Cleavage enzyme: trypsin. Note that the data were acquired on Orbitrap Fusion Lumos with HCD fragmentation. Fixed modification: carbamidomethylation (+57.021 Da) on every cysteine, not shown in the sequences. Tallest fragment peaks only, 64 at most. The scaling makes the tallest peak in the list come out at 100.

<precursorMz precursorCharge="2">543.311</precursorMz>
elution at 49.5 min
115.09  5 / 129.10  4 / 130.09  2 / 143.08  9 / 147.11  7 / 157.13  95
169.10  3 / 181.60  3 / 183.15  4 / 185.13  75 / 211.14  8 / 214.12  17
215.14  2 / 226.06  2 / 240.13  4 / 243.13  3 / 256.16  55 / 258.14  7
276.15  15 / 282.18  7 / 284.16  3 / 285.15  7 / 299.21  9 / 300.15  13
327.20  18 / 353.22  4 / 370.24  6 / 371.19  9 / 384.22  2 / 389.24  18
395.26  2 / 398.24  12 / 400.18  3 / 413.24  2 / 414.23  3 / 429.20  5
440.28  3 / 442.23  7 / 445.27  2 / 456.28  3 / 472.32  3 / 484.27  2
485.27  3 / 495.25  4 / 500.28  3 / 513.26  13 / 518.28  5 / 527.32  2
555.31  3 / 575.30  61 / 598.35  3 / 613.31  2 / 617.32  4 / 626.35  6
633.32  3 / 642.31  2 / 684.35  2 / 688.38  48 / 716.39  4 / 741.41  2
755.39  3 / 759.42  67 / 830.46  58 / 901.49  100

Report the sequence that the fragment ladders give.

The precursor, m/z 543.311 with charge state 2+, has neutral mass 1084.607 Da.

y ions, from the C-terminus, starting at water plus a proton (19.018):
y1 147.11: +128.09 = K
y2 276.15: +129.04 = E
y3 389.24: +113.09 = L/I
y4 518.28: +129.04 = perhaps E
y5 575.30: +57.02 = G
y6 688.38: +113.08 = L/I
y7 759.42: +71.04 = A
y8 830.46: +71.04 = A
y9 901.49: +71.03 = A
Subtract the last y ion from the whole peptide (MH+): 184.12 = a gap (could be A + L/I, in either order)

Start at 1.007 (a proton) and follow the b series from the N-terminus:
b2 185.13: +184.12 = a gap (could be A + L/I, in either order)
b3 256.16: +71.03 = A
b4 327.20: +71.04 = A
b5 398.24: +71.04 = A

These singly charged ions give only part of the sequence: (184.12 Da)AAALG(129.04 Da)LEK. Leu and Ile weigh the same, so both are written L.

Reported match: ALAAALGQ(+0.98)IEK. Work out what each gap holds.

- AL: calculated 184.121, observed 184.12
- Q(+0.98): calculated 129.043, observed 129.04
Total: 1084.613 Da calculated, 1084.607 Da from the precursor.

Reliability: 0.99
Assigned peaks: y1 at 147.11 | y2 at 276.15 | y3 at 389.24 | y4 at 518.28 | y5 at 575.30 | y6 at 688.38 | y7 at 759.42 | y8 at 830.46 | y9 at 901.49 | b2 at 185.13 | b3 at 256.16 | b4 at 327.20 | b5 at 398.24 | y1-H2O at 129.10 | y1-NH3 at 130.09 | y2-H2O at 258.14 | y7-H2O at 741.41 | a2 at 157.13 | a4 at 299.21 | a5 at 370.24 | int. AA-CO at 115.09 | int. AA at 143.08 | int. AAA at 214.12 | int. Q(+0.98)I-CO at 215.14 | int. Q(+0.98)I at 243.13 | int. LGQ(+0.98) at 300.15 | int. ALGQ(+0.98) at 371.19 | int. LGQ(+0.98)I at 413.24 | int. GQ(+0.98)IE at 429.20